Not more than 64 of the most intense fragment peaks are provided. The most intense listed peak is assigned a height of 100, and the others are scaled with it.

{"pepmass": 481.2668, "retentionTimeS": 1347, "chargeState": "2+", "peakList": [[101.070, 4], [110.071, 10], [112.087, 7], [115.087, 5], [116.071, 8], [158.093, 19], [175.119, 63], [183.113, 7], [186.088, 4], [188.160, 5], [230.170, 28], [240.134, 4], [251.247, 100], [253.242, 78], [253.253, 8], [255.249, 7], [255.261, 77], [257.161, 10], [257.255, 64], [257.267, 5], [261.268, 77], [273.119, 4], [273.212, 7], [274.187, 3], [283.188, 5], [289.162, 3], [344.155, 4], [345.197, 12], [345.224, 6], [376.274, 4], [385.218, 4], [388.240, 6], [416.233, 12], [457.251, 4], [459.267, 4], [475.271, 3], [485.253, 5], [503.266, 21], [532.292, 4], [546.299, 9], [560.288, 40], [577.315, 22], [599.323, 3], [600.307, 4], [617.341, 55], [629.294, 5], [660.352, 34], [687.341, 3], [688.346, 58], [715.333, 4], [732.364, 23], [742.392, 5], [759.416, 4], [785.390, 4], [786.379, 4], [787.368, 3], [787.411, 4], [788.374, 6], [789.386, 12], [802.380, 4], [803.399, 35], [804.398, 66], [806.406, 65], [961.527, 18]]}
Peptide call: [+229.1629]-DASGQVR, almost certain, 99%
PTMs: a TMT 6/10/11-plex tag on the N-terminus
Molecular formula: C36[13C]4H69N12[15N]O14
Cleavages seen: 6 of 6
Protein match: Tektin (MGAL_10B039022, A0A8B6CY60)
Location: 32-38
Measured neutral mass: 960.519 Da
Stretches of unproven order: none
Peak labels: {"101.070": "immonium Q", "112.087": "immonium R-NH3", "158.093": "y1-NH3", "175.119": "y1", "230.170": "cleaved tag", "257.161": "y2-NH3", "273.119": "internal SGQ", "274.187": "y2", "344.155": "internal ASGQ", "345.197": "b1", "385.218": "y3-NH3", "388.240": "a2", "416.233": "b2", "459.267": "y4", "475.271": "a3", "485.253": "b3-H2O", "503.266": "b3", "532.292": "a4", "546.299": "y5", "560.288": "b4", "599.323": "y6-H2O", "600.307": "y6-NH3", "617.341": "y6", "660.352": "a5", "688.346": "b5", "759.416": "a6", "787.411": "b6", "961.527": "prec"}

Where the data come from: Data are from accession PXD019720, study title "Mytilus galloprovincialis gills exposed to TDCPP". Sample source (organism): Mytilus galloprovincialis. The sample: run type: fraction series; material: gills; mixed conditions: control, solvent control (acetone) and TDCPP 10 µg/L at 7 and 28 days; extract: high pH reversed-phase peptide fraction; fraction: fraction 1. Digestion was done with trypsin. Measurements were performed with LTQ Orbitrap Elite as the instrument.